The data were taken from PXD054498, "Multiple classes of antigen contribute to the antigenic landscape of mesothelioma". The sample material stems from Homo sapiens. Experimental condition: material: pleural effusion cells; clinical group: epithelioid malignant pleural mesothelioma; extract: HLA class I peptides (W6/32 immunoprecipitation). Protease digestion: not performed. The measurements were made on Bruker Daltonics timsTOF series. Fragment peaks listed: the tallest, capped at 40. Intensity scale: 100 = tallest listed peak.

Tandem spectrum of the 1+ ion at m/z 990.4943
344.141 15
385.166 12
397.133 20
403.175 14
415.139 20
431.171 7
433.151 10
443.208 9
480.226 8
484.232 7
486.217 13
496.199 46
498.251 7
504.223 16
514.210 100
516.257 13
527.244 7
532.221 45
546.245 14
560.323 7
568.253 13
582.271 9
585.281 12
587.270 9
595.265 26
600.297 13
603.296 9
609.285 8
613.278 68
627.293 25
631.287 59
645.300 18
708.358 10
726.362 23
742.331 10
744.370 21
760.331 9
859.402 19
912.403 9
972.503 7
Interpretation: VEDSTVLDL, 99%
Precursor error: -4.7 ppm; Backbone bonds with an ion: 6 of 8; From protein: Focal adhesion kinase 1 (PTK2, Q05397); Residues: 788-796; Measured neutral mass: 989.487 Da; Stretches of unproven order: V1-D3
Fragment matches:
* 514.210 = b5-H2O
* 613.278 = b6-H2O
* 631.287 = b6
* 532.221 = b5
* 726.362 = b7-H2O
* 744.370 = b7
* 859.402 = b8
* 504.223 = a5
* 344.141 = b3
* 403.175 = a4
* 433.151 = int. EDST
* 603.296 = a6
* 431.171 = b4
* 560.323 = y5